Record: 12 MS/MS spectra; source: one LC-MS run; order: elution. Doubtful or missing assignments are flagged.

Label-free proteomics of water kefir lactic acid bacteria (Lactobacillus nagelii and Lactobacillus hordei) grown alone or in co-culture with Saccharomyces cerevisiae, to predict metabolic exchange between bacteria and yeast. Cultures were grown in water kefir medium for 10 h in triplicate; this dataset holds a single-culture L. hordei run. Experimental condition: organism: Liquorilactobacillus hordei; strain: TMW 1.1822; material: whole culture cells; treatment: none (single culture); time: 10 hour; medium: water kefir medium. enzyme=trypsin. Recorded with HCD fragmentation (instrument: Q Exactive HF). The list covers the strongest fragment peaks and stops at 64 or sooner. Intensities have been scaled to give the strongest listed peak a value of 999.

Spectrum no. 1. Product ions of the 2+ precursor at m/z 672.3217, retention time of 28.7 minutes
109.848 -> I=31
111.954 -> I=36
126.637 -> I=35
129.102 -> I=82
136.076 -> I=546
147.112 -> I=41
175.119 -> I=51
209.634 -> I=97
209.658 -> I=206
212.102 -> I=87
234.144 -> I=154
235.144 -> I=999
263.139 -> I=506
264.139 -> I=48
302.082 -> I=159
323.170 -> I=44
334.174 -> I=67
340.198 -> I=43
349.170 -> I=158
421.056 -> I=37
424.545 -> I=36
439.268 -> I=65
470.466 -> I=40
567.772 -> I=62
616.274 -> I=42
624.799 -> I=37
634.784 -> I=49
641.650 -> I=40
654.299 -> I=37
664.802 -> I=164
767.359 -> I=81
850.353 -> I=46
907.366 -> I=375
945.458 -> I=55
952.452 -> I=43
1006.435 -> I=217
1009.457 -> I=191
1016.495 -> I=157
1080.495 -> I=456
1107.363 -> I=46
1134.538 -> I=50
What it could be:
- YVAGGQTM(+15.99)AVDSK at M+1 (confident, 99%)
Share of listed intensity explained: 61%
Source protein: dextransucrase (BSQ49_11535, A0A3S6QRM1)
Peak identities:
| m/z | ion |
|---|---|
| 129.102 | y1-18 |
| 136.076 | imm(Y) |
| 147.112 | y1 |
| 234.144 | y2 |
| 235.144 | a2 |
| 263.139 | b2 |
| 334.174 | b3 |
| 349.170 | y3 |
| 767.359 | y7 |
| 945.458 | y10-64 |
| 1009.457 | y10 |
| 1016.495 | y11-64 |
| 1080.495 | y11 |

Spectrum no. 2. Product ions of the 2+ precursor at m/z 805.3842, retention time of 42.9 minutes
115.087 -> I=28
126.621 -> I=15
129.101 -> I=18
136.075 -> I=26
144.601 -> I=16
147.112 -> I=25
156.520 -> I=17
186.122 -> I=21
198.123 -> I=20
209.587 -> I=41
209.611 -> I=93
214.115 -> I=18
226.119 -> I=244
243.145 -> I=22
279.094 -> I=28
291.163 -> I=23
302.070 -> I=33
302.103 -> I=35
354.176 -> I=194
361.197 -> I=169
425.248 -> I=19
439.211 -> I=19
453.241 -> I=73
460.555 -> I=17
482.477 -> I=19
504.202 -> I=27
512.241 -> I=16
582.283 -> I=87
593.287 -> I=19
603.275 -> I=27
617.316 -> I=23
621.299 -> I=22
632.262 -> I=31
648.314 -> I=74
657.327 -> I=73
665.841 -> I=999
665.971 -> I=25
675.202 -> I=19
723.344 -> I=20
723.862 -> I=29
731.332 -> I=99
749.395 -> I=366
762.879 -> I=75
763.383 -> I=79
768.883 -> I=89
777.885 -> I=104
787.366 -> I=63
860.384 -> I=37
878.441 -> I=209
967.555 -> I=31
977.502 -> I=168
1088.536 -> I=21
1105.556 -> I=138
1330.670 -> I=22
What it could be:
- YDPQQVEPGRYEK at M+1 (confident, 99%)
Share of listed intensity explained: 70%
Source protein: Valine--tRNA ligase (valS, A0A3Q8CCW3)
Peak identities:
| m/z | ion |
|---|---|
| 129.101 | y1-18 |
| 136.075 | imm(Y) |
| 147.112 | y1 |
| 198.123 | internal PQ-28 |
| 226.119 | internal PQ |
| 279.094 | b2 |
| 354.176 | internal PQQ |
| 439.211 | y3 |
| 453.241 | internal PQQV |
| 504.202 | b4 |
| 582.283 | internal PQQVE |
| 617.316 | y10(2+) |
| 632.262 | b5 |
| 657.327 | y11-17(2+) |
| 665.841 | y11(2+) |
| 723.344 | y12(2+) |
| 731.332 | b6 |
| 749.395 | y6 |
| 860.384 | b7 |
| 878.441 | y7 |
| 977.502 | y8 |
| 1088.536 | y9-17 |
| 1105.556 | y9 |
| 1330.670 | y11 |

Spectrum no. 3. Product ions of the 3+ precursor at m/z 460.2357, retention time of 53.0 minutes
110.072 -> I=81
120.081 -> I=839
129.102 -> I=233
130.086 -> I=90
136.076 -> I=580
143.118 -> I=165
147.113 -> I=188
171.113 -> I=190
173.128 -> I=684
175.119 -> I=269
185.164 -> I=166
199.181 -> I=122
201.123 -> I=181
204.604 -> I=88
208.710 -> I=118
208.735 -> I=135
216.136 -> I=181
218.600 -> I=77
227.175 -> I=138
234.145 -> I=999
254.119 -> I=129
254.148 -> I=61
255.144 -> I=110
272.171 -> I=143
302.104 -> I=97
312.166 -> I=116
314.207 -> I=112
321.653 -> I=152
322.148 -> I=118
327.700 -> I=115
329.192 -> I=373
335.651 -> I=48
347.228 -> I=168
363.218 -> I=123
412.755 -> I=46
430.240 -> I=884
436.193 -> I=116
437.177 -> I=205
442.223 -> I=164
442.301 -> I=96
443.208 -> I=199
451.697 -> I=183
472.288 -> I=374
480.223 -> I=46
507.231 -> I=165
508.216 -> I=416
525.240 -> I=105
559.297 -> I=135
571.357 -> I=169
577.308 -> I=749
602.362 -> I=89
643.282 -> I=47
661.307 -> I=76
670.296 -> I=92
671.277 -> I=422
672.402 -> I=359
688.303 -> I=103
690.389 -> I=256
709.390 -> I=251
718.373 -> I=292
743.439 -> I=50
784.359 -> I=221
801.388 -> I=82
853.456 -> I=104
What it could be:
- QTSHAYLFTGPR at M+1 (confident, 99%)
Share of listed intensity explained: 49%
Peak identities:
| m/z | ion |
|---|---|
| 110.072 | imm(H) |
| 120.081 | imm(F) |
| 136.076 | imm(Y) |
| 175.119 | y1 |
| 218.600 | b4-18(2+) |
| 254.119 | b5-18(2+) |
| 255.144 | y2-17 |
| 272.171 | y2 |
| 312.166 | y3-17 |
| 329.192 | y3 |
| 335.651 | b6-18(2+) |
| 430.240 | y4 |
| 436.193 | b4-18 |
| 437.177 | b4-17 |
| 507.231 | b5-18 |
| 508.216 | b5-17 |
| 525.240 | b5 |
| 559.297 | y5-18 |
| 577.308 | y5 |
| 670.296 | b6-18 |
| 671.277 | b6-17 |
| 688.303 | b6 |
| 690.389 | y6 |
| 784.359 | b7-17 |
| 801.388 | b7 |
| 853.456 | y7 |

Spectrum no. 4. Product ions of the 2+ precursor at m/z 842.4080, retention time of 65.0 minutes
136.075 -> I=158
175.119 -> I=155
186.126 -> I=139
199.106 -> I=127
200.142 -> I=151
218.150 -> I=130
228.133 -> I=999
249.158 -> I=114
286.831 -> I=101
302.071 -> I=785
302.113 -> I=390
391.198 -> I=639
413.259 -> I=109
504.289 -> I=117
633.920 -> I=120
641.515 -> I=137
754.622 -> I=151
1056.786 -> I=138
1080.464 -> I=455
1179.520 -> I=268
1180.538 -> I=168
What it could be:
- LNYLVNDEGTTNMAK at M+1 (probable, 90%)
Share of listed intensity explained: 53%
Source protein: dTDP-4-dehydrorhamnose reductase (BSQ49_04025, A0A3Q8C941)
Peak identities:
| m/z | ion |
|---|---|
| 136.075 | imm(Y) |
| 200.142 | a2 |
| 218.150 | y2 |
| 228.133 | b2 |
| 391.198 | b3 |
| 504.289 | b4 |
| 1080.464 | y10 |
| 1179.520 | y11 |

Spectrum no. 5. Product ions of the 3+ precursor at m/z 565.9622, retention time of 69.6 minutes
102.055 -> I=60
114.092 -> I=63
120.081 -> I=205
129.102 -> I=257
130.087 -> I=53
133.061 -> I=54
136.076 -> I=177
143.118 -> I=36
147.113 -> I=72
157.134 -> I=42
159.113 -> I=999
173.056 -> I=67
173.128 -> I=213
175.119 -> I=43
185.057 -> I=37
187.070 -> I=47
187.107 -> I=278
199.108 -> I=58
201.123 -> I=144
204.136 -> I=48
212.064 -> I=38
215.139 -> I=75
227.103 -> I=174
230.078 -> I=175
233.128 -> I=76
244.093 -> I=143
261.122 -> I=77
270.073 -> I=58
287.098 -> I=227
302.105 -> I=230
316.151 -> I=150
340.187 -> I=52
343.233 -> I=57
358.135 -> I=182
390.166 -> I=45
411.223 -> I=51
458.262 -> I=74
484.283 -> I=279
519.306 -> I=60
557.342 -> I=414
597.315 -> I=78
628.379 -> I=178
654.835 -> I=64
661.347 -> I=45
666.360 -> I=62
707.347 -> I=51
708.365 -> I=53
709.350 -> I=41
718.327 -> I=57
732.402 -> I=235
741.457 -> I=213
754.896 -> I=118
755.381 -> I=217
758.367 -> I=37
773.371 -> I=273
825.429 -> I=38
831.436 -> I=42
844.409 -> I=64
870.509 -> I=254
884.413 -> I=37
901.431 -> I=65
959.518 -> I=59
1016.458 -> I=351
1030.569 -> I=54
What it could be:
- SVSLDYANLSNDRIK at M+1 (confident, 99%)
Share of listed intensity explained: 33%
Source protein: Uncharacterized protein (BSQ49_12265, A0A3Q8CB25)
Peak identities:
| m/z | ion |
|---|---|
| 129.102 | y1-18 |
| 130.087 | y1-17 |
| 136.076 | imm(Y) |
| 147.113 | y1 |
| 159.113 | a2 |
| 187.107 | b2 |
| 316.151 | internal SLD |
| 597.315 | y10(2+) |
| 654.835 | y11(2+) |
| 709.350 | b13-18(2+) |
| 718.327 | b7-18 |
| 732.402 | y6 |
| 754.896 | y13(2+) |
| 959.518 | y8 |
| 1030.569 | y9 |

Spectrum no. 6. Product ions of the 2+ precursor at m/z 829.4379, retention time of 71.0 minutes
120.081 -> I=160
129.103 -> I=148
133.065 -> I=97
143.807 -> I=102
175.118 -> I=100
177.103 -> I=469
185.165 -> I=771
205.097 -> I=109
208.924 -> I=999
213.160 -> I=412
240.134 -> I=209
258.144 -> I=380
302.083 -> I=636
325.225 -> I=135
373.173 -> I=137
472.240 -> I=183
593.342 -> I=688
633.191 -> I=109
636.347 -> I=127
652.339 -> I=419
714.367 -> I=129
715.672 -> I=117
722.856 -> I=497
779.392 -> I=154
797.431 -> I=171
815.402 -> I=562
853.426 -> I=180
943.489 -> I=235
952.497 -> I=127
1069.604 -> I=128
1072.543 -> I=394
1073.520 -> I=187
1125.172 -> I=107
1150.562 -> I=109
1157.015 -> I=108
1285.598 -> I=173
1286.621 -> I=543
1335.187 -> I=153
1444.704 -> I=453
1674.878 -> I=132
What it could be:
- VIGSDIEKYTFTQR at M+1 (confident, 99%)
Share of listed intensity explained: 47%
Source protein: UDP-N-acetylmuramate--L-alanine ligase (murC, A0A3S6QPZ9)
Peak identities:
| m/z | ion |
|---|---|
| 120.081 | imm(F) |
| 175.118 | y1 |
| 185.165 | a2 |
| 213.160 | b2 |
| 240.134 | internal EK-18 |
| 258.144 | internal EK |
| 373.173 | internal IGSD |
| 472.240 | b5 |
| 652.339 | y5 |
| 714.367 | b7 |
| 722.856 | y12(2+) |
| 779.392 | y13(2+) |
| 815.402 | y6 |
| 943.489 | y7 |
| 1072.543 | y8 |
| 1444.704 | y12 |

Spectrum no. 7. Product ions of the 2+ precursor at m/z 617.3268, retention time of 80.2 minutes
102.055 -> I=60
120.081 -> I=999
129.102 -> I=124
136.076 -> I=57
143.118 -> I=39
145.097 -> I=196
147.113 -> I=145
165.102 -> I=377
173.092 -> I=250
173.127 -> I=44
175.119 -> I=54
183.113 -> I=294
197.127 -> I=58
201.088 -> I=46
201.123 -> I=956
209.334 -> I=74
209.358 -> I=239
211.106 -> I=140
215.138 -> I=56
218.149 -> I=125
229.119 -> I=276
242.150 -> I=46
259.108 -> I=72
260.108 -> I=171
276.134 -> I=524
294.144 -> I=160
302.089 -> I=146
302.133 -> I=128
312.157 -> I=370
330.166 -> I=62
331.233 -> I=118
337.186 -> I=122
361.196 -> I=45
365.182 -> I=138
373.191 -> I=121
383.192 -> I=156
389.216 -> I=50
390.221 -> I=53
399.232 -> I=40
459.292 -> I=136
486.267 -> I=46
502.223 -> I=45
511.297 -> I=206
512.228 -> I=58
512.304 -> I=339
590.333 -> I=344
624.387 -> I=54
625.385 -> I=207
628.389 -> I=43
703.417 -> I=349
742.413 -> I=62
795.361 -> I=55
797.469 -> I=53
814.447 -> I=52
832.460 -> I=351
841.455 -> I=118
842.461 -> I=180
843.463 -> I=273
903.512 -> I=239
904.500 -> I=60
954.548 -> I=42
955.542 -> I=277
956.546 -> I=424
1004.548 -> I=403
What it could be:
- EVTAELMQIAK at M+1 (probable, 90%)
Share of listed intensity explained: 38%
Source protein: DNA repair protein RadA (radA, A0A3Q8CJU8)
Peak identities:
| m/z | ion |
|---|---|
| 102.055 | a1 |
| 129.102 | y1-18 |
| 147.113 | y1 |
| 201.123 | a2 |
| 211.106 | b2-18 |
| 218.149 | y2 |
| 229.119 | b2 |
| 302.133 | internal TAE |
| 312.157 | b3-18 |
| 330.166 | b3 |
| 331.233 | y3 |
| 373.191 | internal LMQ |
| 383.192 | b4-18 |
| 459.292 | y4 |
| 590.333 | y5 |
| 703.417 | y6 |
| 814.447 | y7-18 |
| 832.460 | y7 |
| 1004.548 | y9 |

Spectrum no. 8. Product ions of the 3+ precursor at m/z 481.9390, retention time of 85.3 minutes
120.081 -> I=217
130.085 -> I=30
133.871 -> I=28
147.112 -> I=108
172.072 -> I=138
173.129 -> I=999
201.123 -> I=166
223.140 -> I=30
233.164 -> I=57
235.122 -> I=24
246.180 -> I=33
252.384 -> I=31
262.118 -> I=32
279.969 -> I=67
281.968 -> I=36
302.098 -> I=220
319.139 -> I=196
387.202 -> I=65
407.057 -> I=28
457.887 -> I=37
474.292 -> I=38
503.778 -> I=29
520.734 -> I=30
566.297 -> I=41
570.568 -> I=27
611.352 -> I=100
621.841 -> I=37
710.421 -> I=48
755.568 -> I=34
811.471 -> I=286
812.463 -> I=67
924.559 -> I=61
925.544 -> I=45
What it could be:
- SLGNFITVHDIVK at M+1 (confident, 99%)
Share of listed intensity explained: 74%
Source protein: Cysteine--tRNA ligase (cysS, A0A3S6QMX7)
Peak identities:
| m/z | ion |
|---|---|
| 120.081 | imm(F) |
| 130.085 | y1-17 |
| 147.112 | y1 |
| 172.072 | internal GN |
| 173.129 | a2 |
| 201.123 | b2 |
| 246.180 | y2 |
| 262.118 | internal NF |
| 319.139 | internal GNF |
| 474.292 | y4 |
| 611.352 | y5 |
| 621.841 | y11(2+) |
| 710.421 | y6 |
| 811.471 | y7 |
| 924.559 | y8 |

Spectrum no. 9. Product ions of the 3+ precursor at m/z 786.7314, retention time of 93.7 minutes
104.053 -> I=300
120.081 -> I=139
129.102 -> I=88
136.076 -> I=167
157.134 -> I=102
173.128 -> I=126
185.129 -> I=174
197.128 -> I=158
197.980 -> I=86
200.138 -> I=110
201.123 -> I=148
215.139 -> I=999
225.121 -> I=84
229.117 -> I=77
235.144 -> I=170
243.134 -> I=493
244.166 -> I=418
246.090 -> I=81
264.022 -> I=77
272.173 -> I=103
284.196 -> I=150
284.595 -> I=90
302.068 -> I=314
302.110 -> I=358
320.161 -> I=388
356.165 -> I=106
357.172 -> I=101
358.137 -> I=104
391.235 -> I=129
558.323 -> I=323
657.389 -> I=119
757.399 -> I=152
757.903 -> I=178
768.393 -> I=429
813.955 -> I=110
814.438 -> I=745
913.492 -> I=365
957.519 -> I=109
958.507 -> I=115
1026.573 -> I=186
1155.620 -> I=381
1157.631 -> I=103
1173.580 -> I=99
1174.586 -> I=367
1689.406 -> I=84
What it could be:
- EIMNQDILNESIYHVSLNPK at M+1 (likely, 80%)
- EIMNQDILN(+0.98)ESIYHVSLNPK (unlikely, 5%)
Either deamidation, or the instrument picked a heavier isotope.
Source protein: Uncharacterized protein (BSQ49_12225, A0A3S6QSM8)
Peak identities (first sequence):
| m/z | ion |
|---|---|
| 104.053 | imm(M) |
| 129.102 | y1-18 |
| 136.076 | imm(Y) |
| 215.139 | a2 |
| 225.121 | b2-18 |
| 243.134 | b2 |
| 244.166 | y2 |
| 356.165 | b3-18 |
| 358.137 | internal NQD |
| 558.323 | y5 |
| 657.389 | y6 |
| 757.399 | y13(2+) |
| 757.903 | y13(2+) 13C |
| 813.955 | y14(2+) |
| 957.519 | y8 |
| 1157.631 | y10 |

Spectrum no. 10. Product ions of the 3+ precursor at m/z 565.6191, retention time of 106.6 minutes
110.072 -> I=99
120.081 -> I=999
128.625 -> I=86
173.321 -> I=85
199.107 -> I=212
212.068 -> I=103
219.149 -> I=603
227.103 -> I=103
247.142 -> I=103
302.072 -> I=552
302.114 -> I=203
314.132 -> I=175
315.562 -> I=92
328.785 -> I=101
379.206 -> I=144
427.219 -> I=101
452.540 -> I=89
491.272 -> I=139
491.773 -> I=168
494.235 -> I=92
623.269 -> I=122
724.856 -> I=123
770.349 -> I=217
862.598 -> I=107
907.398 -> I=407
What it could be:
- VFPESLLHFEDFGR at M+2 (probable, 90%)
Share of listed intensity explained: 63%
Source protein: Malolactic enzyme (BSQ49_00010, A0A3S6QLT8)
Peak identities:
| m/z | ion |
|---|---|
| 110.072 | imm(H) |
| 120.081 | imm(F) |
| 199.107 | internal PE-28 |
| 219.149 | a2 |
| 227.103 | internal PE |
| 247.142 | b2 |
| 314.132 | internal PES |
| 379.206 | y3 |
| 494.235 | y4 |
| 623.269 | y5 |
| 770.349 | y6 |
| 907.398 | y7 |

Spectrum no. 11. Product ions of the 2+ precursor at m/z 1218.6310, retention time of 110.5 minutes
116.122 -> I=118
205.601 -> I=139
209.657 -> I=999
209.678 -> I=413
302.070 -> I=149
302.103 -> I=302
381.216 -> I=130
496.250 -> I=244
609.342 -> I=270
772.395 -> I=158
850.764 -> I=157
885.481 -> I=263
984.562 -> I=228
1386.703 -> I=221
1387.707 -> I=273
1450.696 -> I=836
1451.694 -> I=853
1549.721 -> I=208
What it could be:
- NPQGVLYLVPTPIGNLGDM(+15.99)TYR at M+2 (possible, 60%)
Peak identities:
| m/z | ion |
|---|---|
| 496.250 | b5 |
| 772.395 | b7 |
| 885.481 | b8 |
| 1386.703 | y13-64 |
| 1387.707 | y13-64 13C |
| 1450.696 | y13 |
| 1451.694 | y13 13C |

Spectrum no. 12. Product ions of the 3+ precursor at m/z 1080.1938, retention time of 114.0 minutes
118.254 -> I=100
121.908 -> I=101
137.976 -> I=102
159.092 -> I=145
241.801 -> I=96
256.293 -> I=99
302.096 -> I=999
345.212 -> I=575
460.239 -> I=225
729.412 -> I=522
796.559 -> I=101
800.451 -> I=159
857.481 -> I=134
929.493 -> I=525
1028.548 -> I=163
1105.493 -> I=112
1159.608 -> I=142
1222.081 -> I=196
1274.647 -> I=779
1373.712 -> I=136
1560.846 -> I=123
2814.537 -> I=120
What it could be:
- LKSQETGIGYNAATDEWVDMVEAGIVDPTK at M+1 (probable, 90%)
Share of listed intensity explained: 64%
Source protein: Chaperonin GroEL (groEL, A0A3Q8CLF6)
Peak identities:
| m/z | ion |
|---|---|
| 159.092 | imm(W) |
| 345.212 | y3 |
| 460.239 | y4 |
| 729.412 | y7 |
| 800.451 | y8 |
| 857.481 | b8 |
| 929.493 | y9 |
| 1028.548 | y10 |
| 1105.493 | b20(2+) |
| 1159.608 | y11 |
| 1274.647 | y12 |
| 1373.712 | y13 |